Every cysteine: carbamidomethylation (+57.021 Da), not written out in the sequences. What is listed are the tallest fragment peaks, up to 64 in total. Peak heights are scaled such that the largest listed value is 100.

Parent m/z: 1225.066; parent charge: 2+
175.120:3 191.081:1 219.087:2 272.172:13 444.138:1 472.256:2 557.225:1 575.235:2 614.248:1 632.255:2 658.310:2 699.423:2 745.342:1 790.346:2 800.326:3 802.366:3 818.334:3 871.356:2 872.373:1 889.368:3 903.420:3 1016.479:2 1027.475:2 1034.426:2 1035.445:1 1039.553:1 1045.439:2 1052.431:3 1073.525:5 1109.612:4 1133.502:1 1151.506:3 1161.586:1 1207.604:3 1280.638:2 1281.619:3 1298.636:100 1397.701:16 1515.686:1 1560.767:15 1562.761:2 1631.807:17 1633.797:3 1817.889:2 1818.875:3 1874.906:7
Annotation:
ion	m/z
y13+	1298.64
y16+	1631.81
y14+	1397.70
y15+	1560.77
y2+	272.17
y18+	1874.91
y11+	1073.53
y8+	802.37
y1+	175.12
b11+	1151.51
y9+	903.42
b10+	1052.43
b9+	889.37
b8-H2O+	800.33
y13-NH3+	1281.62
b8+	818.33
b9-H2O+	871.36
y4+	472.26
y17+	1817.89
y13-H2O+	1280.64
b7+	632.26
b6+	575.24
y6+	658.31
b10-H2O+	1034.43
b6-H2O+	557.23
b11-H2O+	1133.50
b5-H2O+	444.14
b7-H2O+	614.25
y7+	745.34
Assignment: GSSDDLGWAYVPQGLTGSGEAEPR [0.99]
Modifications: none; Molecular formula: C105H157N29O39; Intensity explained: 87%; Bond coverage: 14 of 23; Species: Streptomyces rimosus; Order taken from the database: G1-L6, P12-Q13, G14-L15, G19-E20, A21-E22

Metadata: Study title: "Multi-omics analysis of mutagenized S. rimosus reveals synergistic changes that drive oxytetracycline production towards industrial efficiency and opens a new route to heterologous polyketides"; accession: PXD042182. Derived from Streptomyces rimosus subsp. rimosus. Recorded for this sample: material: cells. The peptides come from proteins digested with trypsin. MS instrument: Q Exactive HF. The software merged each recognised isotope cluster into one peak at charge 1.